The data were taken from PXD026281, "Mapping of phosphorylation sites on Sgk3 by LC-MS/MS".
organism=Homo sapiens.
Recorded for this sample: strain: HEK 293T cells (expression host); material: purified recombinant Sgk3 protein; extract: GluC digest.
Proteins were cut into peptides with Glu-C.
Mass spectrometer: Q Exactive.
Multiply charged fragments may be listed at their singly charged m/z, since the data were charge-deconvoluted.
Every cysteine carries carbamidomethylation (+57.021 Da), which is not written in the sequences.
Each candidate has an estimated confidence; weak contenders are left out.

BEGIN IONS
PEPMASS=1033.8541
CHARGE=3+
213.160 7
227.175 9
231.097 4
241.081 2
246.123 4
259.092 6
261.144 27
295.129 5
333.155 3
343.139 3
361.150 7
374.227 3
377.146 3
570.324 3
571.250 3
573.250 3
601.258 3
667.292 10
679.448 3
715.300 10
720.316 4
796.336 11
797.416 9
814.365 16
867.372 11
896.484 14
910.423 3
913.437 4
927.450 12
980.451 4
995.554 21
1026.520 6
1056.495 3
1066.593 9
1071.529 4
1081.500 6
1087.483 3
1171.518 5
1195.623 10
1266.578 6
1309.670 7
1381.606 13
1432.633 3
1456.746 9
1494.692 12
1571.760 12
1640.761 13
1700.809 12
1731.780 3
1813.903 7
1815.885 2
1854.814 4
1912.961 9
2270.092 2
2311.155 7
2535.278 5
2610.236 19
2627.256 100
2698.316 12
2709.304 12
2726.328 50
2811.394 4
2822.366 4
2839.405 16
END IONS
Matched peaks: {"261.144": "y2", "374.227": "y3", "797.416": "b8", "896.484": "b9", "995.554": "b10", "1066.593": "b11", "1195.623": "b12", "1309.670": "b13", "1456.746": "b14", "1571.760": "b15", "1700.809": "b16", "1813.903": "b17", "1912.961": "b18", "2270.092": "b21", "2627.256": "b24", "2726.328": "b25", "2839.405": "b26", "2610.236": "b24-NH3", "2709.304": "b25-NH3", "2822.366": "b26-NH3", "2698.316": "a25", "213.160": "internal-IV", "227.175": "internal-LI", "377.146": "internal-NFD"}
Best match: SNDGPVKVVVAENFDEIVNNENKDVLIE
Est. probability: 0.99
Mods: none
Monoisotopic mass: 3098.5408 Da
Error: -0.1 ppm
Explained intensity: 62%
Cleavages seen: 15 of 27
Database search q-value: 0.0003
Protein match: Protein disulfide-isomerase A3 (PDIA3, P30101)
Observed mass: 3098.540 Da
Order not shown by the fragments: S1-V8, N19-E21, N22-D24, I27-E28